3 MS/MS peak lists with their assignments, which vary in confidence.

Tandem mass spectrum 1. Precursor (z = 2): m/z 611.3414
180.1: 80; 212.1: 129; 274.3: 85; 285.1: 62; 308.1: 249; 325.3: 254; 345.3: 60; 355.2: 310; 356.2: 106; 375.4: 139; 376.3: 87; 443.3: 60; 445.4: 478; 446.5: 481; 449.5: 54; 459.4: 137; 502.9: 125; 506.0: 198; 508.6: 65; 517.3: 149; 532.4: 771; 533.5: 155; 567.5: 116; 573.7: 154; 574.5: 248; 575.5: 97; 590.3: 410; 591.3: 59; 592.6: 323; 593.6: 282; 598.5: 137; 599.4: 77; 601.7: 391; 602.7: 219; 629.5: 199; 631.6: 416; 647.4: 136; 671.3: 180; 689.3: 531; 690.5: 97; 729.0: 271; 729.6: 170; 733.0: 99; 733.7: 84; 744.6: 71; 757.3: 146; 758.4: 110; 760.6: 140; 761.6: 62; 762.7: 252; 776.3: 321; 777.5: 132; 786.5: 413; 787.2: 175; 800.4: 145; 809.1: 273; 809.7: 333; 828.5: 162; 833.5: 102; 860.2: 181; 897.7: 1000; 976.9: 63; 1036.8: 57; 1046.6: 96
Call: no peptide assigned

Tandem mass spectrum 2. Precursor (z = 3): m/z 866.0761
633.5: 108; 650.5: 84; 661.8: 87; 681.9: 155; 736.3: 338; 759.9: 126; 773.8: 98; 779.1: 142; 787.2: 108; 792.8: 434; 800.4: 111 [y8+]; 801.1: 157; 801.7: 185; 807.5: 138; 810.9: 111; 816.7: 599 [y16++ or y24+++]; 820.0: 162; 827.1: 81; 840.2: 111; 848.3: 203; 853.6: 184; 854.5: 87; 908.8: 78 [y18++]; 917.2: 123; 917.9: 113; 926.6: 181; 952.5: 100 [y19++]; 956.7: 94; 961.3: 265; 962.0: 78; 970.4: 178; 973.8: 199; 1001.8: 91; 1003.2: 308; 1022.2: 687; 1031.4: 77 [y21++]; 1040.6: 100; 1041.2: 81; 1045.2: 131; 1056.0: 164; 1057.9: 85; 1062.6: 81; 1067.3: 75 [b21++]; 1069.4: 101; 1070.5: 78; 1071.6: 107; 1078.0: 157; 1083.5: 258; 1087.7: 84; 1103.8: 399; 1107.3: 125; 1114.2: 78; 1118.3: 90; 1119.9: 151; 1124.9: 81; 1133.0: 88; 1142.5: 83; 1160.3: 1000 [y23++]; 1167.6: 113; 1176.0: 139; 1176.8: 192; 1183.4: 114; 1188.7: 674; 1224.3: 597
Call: FEEKASSPSGKM[+15.9949]GGEEKPIGAGEEK selected as M+1
Assignment confidence: uncertain

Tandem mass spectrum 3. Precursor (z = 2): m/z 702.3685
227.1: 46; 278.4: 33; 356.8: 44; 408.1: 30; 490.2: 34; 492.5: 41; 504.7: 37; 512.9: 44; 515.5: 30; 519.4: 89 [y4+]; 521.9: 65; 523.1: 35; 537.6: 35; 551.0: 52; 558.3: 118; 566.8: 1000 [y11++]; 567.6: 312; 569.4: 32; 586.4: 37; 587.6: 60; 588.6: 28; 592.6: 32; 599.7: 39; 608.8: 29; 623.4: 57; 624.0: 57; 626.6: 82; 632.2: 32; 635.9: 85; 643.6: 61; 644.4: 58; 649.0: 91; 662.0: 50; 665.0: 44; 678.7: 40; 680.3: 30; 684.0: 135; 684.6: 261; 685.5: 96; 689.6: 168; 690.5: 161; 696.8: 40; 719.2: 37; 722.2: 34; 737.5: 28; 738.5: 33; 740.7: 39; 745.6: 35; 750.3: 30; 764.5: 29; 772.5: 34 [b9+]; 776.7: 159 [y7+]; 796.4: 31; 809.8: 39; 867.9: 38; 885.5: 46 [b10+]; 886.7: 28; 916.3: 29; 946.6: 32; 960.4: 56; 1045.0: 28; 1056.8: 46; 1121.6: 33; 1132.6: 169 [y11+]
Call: SALPGTTGSLGTWR
Assignment confidence: secure

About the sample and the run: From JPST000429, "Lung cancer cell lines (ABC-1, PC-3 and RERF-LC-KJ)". The analysed material came from Homo sapiens. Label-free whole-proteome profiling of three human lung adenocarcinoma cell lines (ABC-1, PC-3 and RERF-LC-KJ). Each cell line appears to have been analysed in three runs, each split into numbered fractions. Peptides were generated by digestion with trypsin. Fragmentation by CID; spectra measured on LTQ Orbitrap. The fragment scans are low resolution (about ±0.5 m/z).